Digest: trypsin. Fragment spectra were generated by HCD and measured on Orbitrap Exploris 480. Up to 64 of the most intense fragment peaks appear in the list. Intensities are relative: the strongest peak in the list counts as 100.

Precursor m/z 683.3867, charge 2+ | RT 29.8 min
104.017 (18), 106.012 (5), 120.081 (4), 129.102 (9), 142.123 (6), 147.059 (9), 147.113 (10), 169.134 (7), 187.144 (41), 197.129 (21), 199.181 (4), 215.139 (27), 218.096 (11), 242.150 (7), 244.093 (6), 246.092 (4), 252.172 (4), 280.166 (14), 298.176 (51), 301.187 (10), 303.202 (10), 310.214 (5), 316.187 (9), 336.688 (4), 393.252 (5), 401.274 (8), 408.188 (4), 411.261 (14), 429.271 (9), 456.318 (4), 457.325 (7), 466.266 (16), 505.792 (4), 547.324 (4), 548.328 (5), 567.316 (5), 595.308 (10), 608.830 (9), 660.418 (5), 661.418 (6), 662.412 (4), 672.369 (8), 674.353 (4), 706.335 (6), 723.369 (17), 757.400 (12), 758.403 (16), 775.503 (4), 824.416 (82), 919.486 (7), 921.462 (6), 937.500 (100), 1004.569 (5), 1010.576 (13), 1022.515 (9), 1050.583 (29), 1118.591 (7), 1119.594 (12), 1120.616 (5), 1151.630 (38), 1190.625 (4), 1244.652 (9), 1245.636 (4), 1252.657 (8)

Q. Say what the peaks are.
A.
147.113,y1 +K
303.202,y3 +GV
466.266,y4 +Y
595.308,y5 +E
723.369,y6 +Q
824.416,y7 +T
937.500,y8 +L
1050.583,y9 +I
1151.630,y10 +T
215.139,b2 +LT
316.187,b3 +T
429.271,b4 +I
129.102,y1-H2O
706.335,y6-NH3
919.486,y8-H2O
567.316,y10-H2O 2+
197.129,b2-H2O
298.176,b3-H2O
411.261,b4-H2O
187.144,a2
401.274,a4

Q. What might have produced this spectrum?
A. LTTILTQEYGVK - 99%

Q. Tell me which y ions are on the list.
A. y1, y3, y4, y5, y6, y7, y8, y9 and y10.

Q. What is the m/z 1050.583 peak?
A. That's y9 at m/z 1050.583, in other words the last 9 residues (ILTQEYGVK), charge 1+.

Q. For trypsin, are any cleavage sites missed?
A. None present.

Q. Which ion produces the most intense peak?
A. The peak at m/z 937.500 is y8: the last 8 residues (LTQEYGVK), charge 1+.